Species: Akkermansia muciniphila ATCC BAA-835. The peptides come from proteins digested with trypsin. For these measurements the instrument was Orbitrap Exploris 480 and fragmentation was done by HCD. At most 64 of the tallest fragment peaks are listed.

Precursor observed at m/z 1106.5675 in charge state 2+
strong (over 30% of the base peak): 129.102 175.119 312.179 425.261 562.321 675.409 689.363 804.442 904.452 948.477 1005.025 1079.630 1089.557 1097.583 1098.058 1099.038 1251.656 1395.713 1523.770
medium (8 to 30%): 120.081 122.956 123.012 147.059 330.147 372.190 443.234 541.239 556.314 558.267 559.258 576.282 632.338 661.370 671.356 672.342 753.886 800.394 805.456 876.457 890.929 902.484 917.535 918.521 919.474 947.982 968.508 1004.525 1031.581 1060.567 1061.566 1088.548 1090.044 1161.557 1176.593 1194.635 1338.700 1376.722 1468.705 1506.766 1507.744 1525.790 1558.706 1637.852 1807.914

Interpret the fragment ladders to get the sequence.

Charge 2+ and m/z 1106.5675 put the neutral mass of the precursor at 2211.120 Da.

Stepping through the y ions from the C-terminus, beginning from water plus a proton (19.018):
y1 175.119: +156.101 = R
y2 312.179: +137.060 = H
y3 425.261: +113.082 = L/I
y4 562.321: +137.060 = H
y5 675.409: +113.088 = L/I
y6 804.442: +129.033 = E
y7 917.535: +113.093 = L/I
y8 1031.581: +114.046 = N
y9 1194.635: +163.054 = Y
y10 1251.656: +57.021 = G
y11 1338.700: +87.044 = S
y12 1395.713: +57.013 = G
y13 1523.770: +128.057 = Q
Spacing between the final y ion and MH+: 688.36 = a gap, left open

For the b series, read from the N-terminus and start from a proton (1.007):
b? 576.282: +575.275 = a gap, left open
b? 689.363: +113.081 = L/I

The steps fix <gap 575.275>LQGSGYNLELHLHR, where a mass stands for residues that they leave open. L = Leu or Ile.

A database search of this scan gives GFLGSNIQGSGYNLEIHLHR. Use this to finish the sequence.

575.275 = GFLGSN (calculated 575.270)
The peptide's calculated mass is 2211.118 Da.

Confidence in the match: secure, 99%
Fragment matches:
* 120.081 = immonium F
* 175.119 = y1+
* 312.179 = y2+
* 372.190 = int. LGSN
* 425.261 = y3+
* 558.267 = b6-H2O+
* 559.258 = b6-NH3+
* 562.321 = y4+
* 576.282 = b6+
* 661.370 = a7+
* 671.356 = b7-H2O+
* 672.342 = b7-NH3+
* 675.409 = y5+
* 689.363 = b7+
* 753.886 = y13-NH3++
* 800.394 = b8-NH3+
* 804.442 = y6+
* 917.535 = y7+
* 919.474 = y16++
* 947.982 = y17++
* 948.477 = y17++ isotope
* 1004.525 = y18++
* 1005.025 = y18++ isotope
* 1031.581 = y8+
* 1097.583 = precursor-H2O++
* 1098.058 = precursor-NH3++
* 1194.635 = y9+
* 1251.656 = y10+
* 1338.700 = y11+
* 1395.713 = y12+
* 1506.766 = y13-NH3+
* 1523.770 = y13+